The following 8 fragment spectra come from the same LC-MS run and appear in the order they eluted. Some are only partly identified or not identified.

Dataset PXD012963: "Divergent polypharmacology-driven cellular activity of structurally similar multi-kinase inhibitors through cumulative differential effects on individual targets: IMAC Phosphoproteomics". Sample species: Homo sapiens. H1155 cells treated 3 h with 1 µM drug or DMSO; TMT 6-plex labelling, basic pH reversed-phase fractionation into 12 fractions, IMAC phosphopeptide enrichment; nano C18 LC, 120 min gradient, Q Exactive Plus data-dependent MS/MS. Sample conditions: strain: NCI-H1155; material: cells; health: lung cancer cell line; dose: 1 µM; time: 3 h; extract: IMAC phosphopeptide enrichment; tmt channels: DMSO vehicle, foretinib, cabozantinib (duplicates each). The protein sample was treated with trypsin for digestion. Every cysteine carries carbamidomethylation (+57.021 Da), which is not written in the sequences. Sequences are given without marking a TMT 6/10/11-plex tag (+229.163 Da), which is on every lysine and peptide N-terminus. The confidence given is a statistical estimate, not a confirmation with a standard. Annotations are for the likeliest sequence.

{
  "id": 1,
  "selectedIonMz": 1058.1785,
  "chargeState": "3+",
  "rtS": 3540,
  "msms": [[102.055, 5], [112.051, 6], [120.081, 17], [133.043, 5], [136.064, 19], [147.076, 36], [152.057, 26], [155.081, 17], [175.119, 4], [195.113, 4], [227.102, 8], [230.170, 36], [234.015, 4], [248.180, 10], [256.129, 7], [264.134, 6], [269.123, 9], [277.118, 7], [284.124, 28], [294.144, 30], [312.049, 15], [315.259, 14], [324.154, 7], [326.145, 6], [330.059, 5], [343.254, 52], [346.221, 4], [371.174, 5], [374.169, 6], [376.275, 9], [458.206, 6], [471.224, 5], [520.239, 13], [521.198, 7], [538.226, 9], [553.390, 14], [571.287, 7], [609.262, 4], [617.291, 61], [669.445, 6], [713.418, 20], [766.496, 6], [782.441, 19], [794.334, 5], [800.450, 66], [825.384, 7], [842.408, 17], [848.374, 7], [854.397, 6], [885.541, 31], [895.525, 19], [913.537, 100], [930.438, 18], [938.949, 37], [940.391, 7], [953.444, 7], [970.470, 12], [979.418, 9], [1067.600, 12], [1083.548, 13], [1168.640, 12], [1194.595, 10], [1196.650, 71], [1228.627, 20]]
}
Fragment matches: 913.537 (b6), 1196.650 (b9), 800.450 (b5), 617.291 (y5), 343.254 (b1), 938.949 (y17-H3PO4 2+), 230.170 (tag ion), 147.076 (y1), 885.541 (a6), 294.144 (y2), 284.124 (PGE internal), 1228.627 (b21-H3PO4 2+), 713.418 (b4), 782.441 (b5-H2O), 895.525 (b6-H2O), 155.081 (PG internal), 120.081 (imm F), 842.408 (y7-H3PO4), 315.259 (a1), 553.390 (b3), 520.239 (y4), 1083.548 (y9-H3PO4), 1067.600 (b8), 970.470 (y8-H3PO4), 538.226 (PGNGPD internal), 269.123 (PGN internal), 979.418 (y17-NH3 2+), 227.102 (EP internal), 940.391 (y7), 324.154 (PPE internal), 277.118 (y2-NH3), 571.287 (PLCSL internal), 326.145 (PGNG internal), 458.206 (PLCS internal), 374.169 (PEF internal), 371.174 (PLC internal), 471.224 (PPEF internal), 102.055 (imm E), 133.043 (imm C(cam)), 195.113 (PP internal)
Candidate: LPLCSLPGEPGNGPDQQLQRS(ph)PPEFQ with an M+2 precursor
Certainty: 98%

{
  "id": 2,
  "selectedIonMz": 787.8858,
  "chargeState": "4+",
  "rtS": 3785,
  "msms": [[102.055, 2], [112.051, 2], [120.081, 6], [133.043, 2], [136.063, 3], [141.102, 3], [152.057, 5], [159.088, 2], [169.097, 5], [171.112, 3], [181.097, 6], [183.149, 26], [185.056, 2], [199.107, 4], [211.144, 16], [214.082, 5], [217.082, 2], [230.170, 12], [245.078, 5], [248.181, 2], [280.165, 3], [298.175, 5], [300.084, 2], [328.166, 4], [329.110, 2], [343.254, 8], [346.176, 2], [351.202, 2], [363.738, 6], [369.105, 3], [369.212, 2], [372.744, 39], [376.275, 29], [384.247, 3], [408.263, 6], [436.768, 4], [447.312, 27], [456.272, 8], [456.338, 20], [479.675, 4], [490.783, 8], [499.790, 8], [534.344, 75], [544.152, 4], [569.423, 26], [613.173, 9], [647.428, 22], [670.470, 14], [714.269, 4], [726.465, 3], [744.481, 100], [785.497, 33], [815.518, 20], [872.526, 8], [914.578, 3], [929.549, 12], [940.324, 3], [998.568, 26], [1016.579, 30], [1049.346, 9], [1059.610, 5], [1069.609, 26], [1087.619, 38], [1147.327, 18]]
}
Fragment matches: 744.481 (y5), 534.344 (y3), 372.744 (y5 2+), 1087.619 (b9), 785.497 (b5), 1016.579 (b8), 376.275 (y1), 447.312 (y2), 183.149 (PL-CO internal), 1069.609 (b9-H2O), 998.568 (b8-H2O), 569.423 (b3), 647.428 (y4), 815.518 (y6), 456.338 (b2), 211.144 (PL internal), 670.470 (b4), 929.549 (b7), 230.170 (tag ion), 872.526 (b6), 343.254 (b1), 408.263 (y6 2+), 120.081 (imm F), 363.738 (y5-H2O 2+), 181.097 (PT-H2O internal), 298.175 (PLS internal), 169.097 (AP internal), 245.078 (DE internal), 199.107 (PT internal), 328.166 (PTF-H2O internal), 914.578 (y7), 726.465 (y5-H2O), 280.165 (PLS-H2O internal), 171.112 (VA internal), 141.102 (AP-CO internal), 346.176 (PTF internal), 102.055 (imm E), 369.212 (APLS internal), 217.082 (TD internal), 133.043 (imm C(cam))
Candidate: LILTDSGSAPTFCS(ph)DDEDVAPLSAK with an M+1 precursor
Certainty: 70%
Close rivals: LILTDSGSAPT(ph)FCSDDEDVAPLSAK with an M+1 precursor (confidence 25%)

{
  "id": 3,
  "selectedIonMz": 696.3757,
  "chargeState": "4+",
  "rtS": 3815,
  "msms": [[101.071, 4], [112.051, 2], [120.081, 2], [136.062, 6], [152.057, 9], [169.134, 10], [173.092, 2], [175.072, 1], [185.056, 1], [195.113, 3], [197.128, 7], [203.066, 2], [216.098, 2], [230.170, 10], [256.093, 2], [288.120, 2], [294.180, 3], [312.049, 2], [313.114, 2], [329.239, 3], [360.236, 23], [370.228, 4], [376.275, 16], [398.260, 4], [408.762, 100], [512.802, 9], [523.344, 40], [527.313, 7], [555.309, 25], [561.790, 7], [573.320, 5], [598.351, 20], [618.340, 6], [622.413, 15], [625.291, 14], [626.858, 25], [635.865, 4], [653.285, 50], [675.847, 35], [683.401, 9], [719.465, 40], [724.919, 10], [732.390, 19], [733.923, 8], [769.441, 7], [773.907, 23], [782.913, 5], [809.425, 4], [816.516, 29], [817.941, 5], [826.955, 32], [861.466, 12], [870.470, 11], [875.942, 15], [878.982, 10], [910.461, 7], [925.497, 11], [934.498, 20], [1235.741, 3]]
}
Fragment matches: 408.762 (y5 2+), 523.344 (y2), 719.465 (y4), 675.847 (b9 2+), 826.955 (b13-H3PO4 2+), 816.516 (y5), 626.858 (b9-H3PO4 2+), 360.236 (y4 2+), 934.498 (b15-H3PO4 2+), 732.390 (b10 2+), 376.275 (y1), 875.942 (b13 2+), 622.413 (y3), 870.470 (b14-H3PO4 2+), 169.134 (PV-CO internal), 230.170 (tag ion), 512.802 (b7-H3PO4 2+), 683.401 (b10-H3PO4 2+), 733.923 (b11-H3PO4 2+), 910.461 (b14-H2O 2+), 769.441 (b12-H3PO4 2+), 197.128 (PV internal), 561.790 (b7 2+), 782.913 (b11 2+), 809.425 (b12-H2O 2+), 101.071 (imm Q), 398.260 (b2-H3PO4), 329.239 (b1), 195.113 (PP internal), 294.180 (PPV internal), 216.098 (SQ internal), 203.066 (DS internal), 288.120 (TAD internal), 120.081 (imm F), 173.092 (TA internal), 175.072 (DS-CO internal), 185.056 (DS-H2O internal)
Candidate: VS(ph)LERLDLDLTADSQPPVFK with an M+1 precursor
Certainty: 99%

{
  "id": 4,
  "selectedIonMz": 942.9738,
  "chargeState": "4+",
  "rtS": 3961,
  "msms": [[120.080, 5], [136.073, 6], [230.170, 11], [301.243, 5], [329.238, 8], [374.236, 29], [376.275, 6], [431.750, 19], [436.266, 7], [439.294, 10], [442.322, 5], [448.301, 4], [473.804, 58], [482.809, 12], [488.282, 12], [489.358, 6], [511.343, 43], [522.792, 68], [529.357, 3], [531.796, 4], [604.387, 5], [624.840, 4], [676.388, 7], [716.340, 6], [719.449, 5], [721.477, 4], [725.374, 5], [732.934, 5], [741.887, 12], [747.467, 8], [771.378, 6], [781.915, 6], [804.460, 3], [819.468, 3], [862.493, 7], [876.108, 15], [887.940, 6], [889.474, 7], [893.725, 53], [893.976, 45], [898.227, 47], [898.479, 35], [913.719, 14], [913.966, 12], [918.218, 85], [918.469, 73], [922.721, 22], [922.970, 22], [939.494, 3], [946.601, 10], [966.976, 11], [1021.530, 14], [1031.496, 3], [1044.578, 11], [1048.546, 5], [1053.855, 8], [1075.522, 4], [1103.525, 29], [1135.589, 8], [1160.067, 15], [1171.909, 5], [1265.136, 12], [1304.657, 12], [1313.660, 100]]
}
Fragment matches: 1313.660 (y23 2+), 918.218 (precursor-H3PO4 4+), 918.469 (b14 2+), 522.792 (b7-H3PO4 2+), 511.343 (b3-H3PO4), 1103.525 (y19 2+), 374.236 (y5 2+), 431.750 (y6 2+), 876.108 (y23 3+), 1160.067 (y20 2+), 1304.657 (y23-H2O 2+), 1265.136 (y22 2+), 488.282 (b6 2+), 741.887 (y12 2+), 966.976 (y16 2+), 230.170 (tag ion), 1044.578 (b7-H3PO4), 439.294 (b6-H3PO4 2+), 1053.855 (y27 3+), 747.467 (y5), 329.238 (b1), 1135.589 (y9), 862.493 (y6), 676.388 (b10-H3PO4 2+), 887.940 (y14 2+), 136.073 (imm Y), 781.915 (b11 2+), 442.322 (b2), 120.080 (imm F), 732.934 (b11-H3PO4 2+), 301.243 (a1), 725.374 (b10 2+), 624.840 (y10 2+), 721.477 (b5-H3PO4), 1031.496 (y17 2+)
Candidate: VLS(ph)PLRS(ph)PPLIGSESAYESFLSADDKASGR with an M+1 precursor
Certainty: 99%

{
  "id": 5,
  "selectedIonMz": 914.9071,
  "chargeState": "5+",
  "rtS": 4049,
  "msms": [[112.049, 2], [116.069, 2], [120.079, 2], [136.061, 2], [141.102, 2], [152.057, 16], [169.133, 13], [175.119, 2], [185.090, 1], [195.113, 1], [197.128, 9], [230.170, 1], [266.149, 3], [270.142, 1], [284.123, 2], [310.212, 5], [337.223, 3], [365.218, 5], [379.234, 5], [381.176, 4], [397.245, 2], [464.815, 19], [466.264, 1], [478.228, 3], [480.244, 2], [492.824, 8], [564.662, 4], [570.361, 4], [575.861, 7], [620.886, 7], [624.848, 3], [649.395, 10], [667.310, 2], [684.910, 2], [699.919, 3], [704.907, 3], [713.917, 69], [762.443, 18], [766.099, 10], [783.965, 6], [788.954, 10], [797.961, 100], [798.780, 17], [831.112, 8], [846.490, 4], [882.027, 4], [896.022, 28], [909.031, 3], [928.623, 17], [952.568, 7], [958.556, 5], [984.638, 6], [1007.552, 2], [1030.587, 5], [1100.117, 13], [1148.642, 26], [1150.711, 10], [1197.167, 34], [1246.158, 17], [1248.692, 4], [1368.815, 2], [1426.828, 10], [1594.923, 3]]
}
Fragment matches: 797.961 (b11 2+), 713.917 (b9 2+), 1197.167 (y20-H3PO4 2+), 896.022 (b13 2+), 1148.642 (y19-H3PO4 2+), 464.815 (b4 2+), 762.443 (b10 2+), 928.623 (b4), 1246.158 (y20 2+), 1100.117 (y18-H3PO4 2+), 169.133 (PV-CO internal), 1150.711 (y8-H3PO4), 788.954 (b11-H2O 2+), 649.395 (b8 2+), 1426.828 (b9), 197.128 (PV internal), 492.824 (y6 2+), 831.112 (y20 3+), 952.568 (b14 2+), 575.861 (y8-H3PO4 2+), 620.886 (b7 2+), 984.638 (y6), 1030.587 (b16-H2O 2+), 958.556 (y15-H3PO4 2+), 365.218 (PAPV internal), 310.212 (PVL internal), 1248.692 (y8), 570.361 (b6 2+), 381.176 (PPAD internal), 846.490 (b12 2+), 909.031 (y14-H3PO4 2+), 266.149 (PAP internal), 478.228 (PPPAD internal), 1594.923 (b11), 704.907 (b9-H2O 2+), 624.848 (y8 2+), 1007.552 (y15 2+), 175.119 (y1), 284.123 (GEP internal), 684.910 (y10-H3PO4 2+), 1368.815 (y10-H3PO4), 480.244 (PPADV internal), 397.245 (PVLS internal), 120.079 (imm F), 230.170 (tag ion), 195.113 (PP internal), 185.090 (SP internal)
Candidate: KILDPNTGEPAPVLSSPPPADVSTFLAFPS(ph)PEKLLR with an M+2 precursor
Certainty: 99%

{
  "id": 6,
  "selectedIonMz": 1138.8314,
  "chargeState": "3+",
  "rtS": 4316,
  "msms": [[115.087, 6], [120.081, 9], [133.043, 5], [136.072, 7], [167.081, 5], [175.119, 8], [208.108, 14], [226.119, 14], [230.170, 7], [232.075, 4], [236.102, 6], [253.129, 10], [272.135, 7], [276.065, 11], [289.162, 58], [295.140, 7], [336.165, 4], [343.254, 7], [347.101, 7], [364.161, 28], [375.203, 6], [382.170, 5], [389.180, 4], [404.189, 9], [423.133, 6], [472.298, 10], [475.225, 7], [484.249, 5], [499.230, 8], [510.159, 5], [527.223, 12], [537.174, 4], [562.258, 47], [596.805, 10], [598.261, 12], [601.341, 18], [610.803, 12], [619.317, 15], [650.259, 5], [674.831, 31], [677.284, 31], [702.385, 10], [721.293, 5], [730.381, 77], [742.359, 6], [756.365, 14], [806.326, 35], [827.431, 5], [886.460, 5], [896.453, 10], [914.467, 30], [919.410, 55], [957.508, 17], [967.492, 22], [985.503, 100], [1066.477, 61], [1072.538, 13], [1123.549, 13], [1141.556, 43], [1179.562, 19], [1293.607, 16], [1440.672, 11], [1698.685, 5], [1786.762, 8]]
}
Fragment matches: 985.503 (b7), 730.381 (b4), 1066.477 (y9), 289.162 (y2), 919.410 (y8), 562.258 (y5), 1141.556 (b9-H3PO4), 806.326 (y7), 677.284 (y6), 914.467 (b6), 967.492 (b7-H2O), 1179.562 (y10), 601.341 (b3), 957.508 (a7), 1293.607 (y11), 226.119 (PQ internal), 1072.538 (b8), 1440.672 (y12), 276.065 (CD internal), 896.453 (b6-H2O), 702.385 (a4), 472.298 (b2), 404.189 (y3), 120.081 (imm F), 1786.762 (y15), 175.119 (y1), 343.254 (b1), 272.135 (y2-NH3), 347.101 (ACD internal), 475.225 (y4), 230.170 (tag ion), 423.133 (CDF internal), 375.203 (FNL internal), 827.431 (b5), 133.043 (imm C(cam)), 510.159 (PSASS(ph) internal), 389.180 (PQY internal), 537.174 (CDFN internal), 232.075 (AC internal)
Candidate: LEEEPSASS(ph)PQYACDFNLFLEDSADNR with an M+1 precursor
Certainty: 98%

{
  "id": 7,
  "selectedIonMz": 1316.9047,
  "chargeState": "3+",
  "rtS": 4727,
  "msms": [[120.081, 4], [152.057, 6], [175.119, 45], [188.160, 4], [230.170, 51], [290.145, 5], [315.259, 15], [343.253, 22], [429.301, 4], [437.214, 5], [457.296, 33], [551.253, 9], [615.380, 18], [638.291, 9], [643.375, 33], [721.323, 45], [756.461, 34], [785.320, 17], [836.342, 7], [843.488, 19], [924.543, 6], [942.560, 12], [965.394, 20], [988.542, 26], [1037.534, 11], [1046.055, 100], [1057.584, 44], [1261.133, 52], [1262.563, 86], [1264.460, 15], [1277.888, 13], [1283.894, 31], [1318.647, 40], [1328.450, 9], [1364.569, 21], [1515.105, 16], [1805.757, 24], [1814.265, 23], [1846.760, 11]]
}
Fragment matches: 1046.055 (b13 2+), 1261.133 (b16 2+), 230.170 (tag ion), 721.323 (y6-CH4SO), 175.119 (y1), 1057.584 (b7), 1318.647 (b17 2+), 756.461 (b4), 457.296 (b2), 643.375 (b3), 988.542 (b12 2+), 343.253 (b1), 965.394 (y8-CH4SO), 843.488 (b5), 615.380 (a3), 785.320 (y6), 315.259 (a1), 942.560 (b6), 1037.534 (b13-NH3 2+), 1328.450 (y11-H3PO4), 638.291 (y5), 551.253 (y4), 924.543 (b6-H2O), 437.214 (y3), 290.145 (y2), 429.301 (a2), 120.081 (imm F)
Candidate: LNWLSVDFNNWKDWEDDS(ph)DEDM(ox)SNFDR with an M+2 precursor
Certainty: 95%

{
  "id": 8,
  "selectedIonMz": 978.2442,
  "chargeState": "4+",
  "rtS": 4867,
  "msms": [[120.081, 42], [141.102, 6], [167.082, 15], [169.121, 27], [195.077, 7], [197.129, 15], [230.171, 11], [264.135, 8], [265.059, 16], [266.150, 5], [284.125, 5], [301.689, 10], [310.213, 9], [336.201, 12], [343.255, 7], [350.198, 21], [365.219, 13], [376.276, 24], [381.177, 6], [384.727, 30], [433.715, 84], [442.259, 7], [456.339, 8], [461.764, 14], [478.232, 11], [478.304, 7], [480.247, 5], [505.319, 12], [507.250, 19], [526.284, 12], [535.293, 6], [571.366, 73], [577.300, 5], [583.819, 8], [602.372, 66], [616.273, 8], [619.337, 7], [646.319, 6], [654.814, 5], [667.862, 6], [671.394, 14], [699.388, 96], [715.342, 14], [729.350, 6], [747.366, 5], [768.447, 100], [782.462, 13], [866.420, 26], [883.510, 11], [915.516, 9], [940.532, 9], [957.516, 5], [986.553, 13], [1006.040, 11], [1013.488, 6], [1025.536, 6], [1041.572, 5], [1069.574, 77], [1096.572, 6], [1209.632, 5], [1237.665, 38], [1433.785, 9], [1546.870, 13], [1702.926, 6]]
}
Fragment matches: 768.447 (y5-H3PO4), 433.715 (y5 2+), 1069.574 (b8), 571.366 (b3), 602.372 (y3), 120.081 (imm F), 1237.665 (b10), 384.727 (y5-H3PO4 2+), 866.420 (y5), 376.276 (y1), 507.250 (y6 2+), 265.059 (S(ph)P internal), 197.129 (PV internal), 671.394 (y4-H3PO4), 365.219 (PAPV internal), 1546.870 (b13), 782.462 (b5), 986.553 (y7-H3PO4), 336.201 (y4-H3PO4 2+), 505.319 (y2), 883.510 (b6), 1006.040 (y17-H3PO4 2+), 230.171 (tag ion), 478.232 (PPPAD internal), 301.689 (y3 2+), 915.516 (y6-H3PO4), 310.213 (PVL internal), 1433.785 (b12), 940.532 (b7), 456.339 (b2), 478.304 (PAPVL internal), 343.255 (b1), 381.177 (PPAD internal), 1702.926 (b15-H3PO4), 1013.488 (y6), 957.516 (y16-H3PO4 2+), 266.150 (PAP internal), 284.125 (GEP internal), 480.247 (PPADV internal), 577.300 (PPPADV internal)
Candidate: ILDPNTGEPAPVLSS(ph)PPPADVSTFLAFPS(ph)PEK with an M+1 precursor
Certainty: 80%
Close rivals: ILDPNTGEPAPVLS(ph)SPPPADVSTFLAFPS(ph)PEK with an M+1 precursor (confidence 15%)